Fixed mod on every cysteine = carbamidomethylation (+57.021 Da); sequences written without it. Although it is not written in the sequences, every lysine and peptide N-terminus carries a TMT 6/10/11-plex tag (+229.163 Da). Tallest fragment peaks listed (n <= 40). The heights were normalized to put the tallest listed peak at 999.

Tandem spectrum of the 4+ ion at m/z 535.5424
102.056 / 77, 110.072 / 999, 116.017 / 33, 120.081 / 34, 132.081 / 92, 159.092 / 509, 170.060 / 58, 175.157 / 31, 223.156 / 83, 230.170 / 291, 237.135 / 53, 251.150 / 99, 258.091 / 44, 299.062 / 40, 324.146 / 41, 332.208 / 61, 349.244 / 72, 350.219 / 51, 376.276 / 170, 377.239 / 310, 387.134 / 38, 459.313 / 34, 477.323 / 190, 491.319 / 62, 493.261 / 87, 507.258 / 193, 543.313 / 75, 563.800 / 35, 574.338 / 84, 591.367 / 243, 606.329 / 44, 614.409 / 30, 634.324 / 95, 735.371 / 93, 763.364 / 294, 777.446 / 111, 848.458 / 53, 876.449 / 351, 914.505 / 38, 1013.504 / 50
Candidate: FPCELHLVHWNTK
Probability correct: 0.99
Runners-up: n/a
PTMs: only the fixed ones | Molecular formula: C94[13C]8H153N23[15N]2O23S | Theoretical neutral mass: 2138.1501 Da | Mass error: -4.5 ppm | Explained intensity: 89% | Bond coverage: 11 of 12 | Protein: Carbonic anhydrase (cahz, Q92051) | Taxon: Danio rerio
Interpreted peaks:
  102.056 imm(E)
  110.072 imm(H)
  120.081 imm(F)
  159.092 imm(W)
  223.156 LH-CO internal
  230.170 tag ion
  237.135 VH internal
  251.150 LH internal
  258.091 PC internal
  324.146 HW internal
  349.244 a1
  350.219 HLV internal
  376.276 y1
  377.239 b1
  387.134 PCE internal
  459.313 y2-H2O
  477.323 y2
  507.258 b6^2+
  563.800 b7^2+
  574.338 y3-NH3
  591.367 y3
  606.329 a3
  634.324 b3
  735.371 a4
  763.364 b4
  777.446 y4
  848.458 a5
  876.449 b5
  914.505 y5
  1013.504 b6

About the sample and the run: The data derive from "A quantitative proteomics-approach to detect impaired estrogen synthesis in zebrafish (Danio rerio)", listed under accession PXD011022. Species of origin: Danio rerio. The sample: material: liver; time: 21 days exposure. The protease used was trypsin. Tandem mass spectra were obtained on Q Exactive.